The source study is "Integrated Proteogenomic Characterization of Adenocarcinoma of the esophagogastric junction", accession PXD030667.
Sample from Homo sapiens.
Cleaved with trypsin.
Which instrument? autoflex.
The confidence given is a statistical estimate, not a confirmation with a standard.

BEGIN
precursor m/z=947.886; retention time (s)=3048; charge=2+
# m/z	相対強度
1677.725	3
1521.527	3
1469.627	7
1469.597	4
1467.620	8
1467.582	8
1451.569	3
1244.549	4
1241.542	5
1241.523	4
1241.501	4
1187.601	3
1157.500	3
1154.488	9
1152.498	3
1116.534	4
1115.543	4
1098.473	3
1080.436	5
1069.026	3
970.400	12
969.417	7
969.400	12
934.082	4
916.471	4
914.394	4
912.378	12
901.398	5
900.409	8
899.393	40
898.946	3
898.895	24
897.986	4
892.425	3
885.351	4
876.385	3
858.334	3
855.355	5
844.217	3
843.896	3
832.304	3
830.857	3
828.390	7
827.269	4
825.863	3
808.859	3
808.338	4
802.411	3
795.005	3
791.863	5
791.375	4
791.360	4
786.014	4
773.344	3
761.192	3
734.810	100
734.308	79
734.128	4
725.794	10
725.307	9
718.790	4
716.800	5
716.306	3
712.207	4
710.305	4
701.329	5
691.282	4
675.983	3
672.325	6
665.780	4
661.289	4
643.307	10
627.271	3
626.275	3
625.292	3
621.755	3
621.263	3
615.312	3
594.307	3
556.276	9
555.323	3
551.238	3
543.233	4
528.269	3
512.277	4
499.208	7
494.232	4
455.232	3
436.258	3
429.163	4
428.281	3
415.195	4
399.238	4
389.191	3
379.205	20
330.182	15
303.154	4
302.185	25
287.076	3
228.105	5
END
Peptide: FS(ph)IPESGQGGTEMDGFR
Match probability: 99%
Could also be: none
Modifications: phosphorylation on S2
Formula: C77H116N21O31PS
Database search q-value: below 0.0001
Taxon: Homo sapiens
Residues the ladder does not order: F1-I3, P4-E5, G7-Q8, T11-M13, G15-R17
Peak assignments:
287.076 → a2
330.182 → b3-H3PO4
379.205 → y3
494.232 → y4
556.276 → b5-H3PO4
621.263 → y12(2+)
643.307 → b6-H3PO4
725.307 → y14-H2O(2+)
725.794 → y14-NH3(2+)
734.308 → y14(2+)
734.810 → y14(2+) M+1
828.390 → b8-H3PO4
855.355 → y7
898.895 → precursor-H3PO4(2+)
899.393 → precursor-H3PO4(2+) M+1
912.378 → y8
969.417 → y9
1080.436 → y10-NH3
1154.488 → y11
1241.523 → y12
1467.620 → y14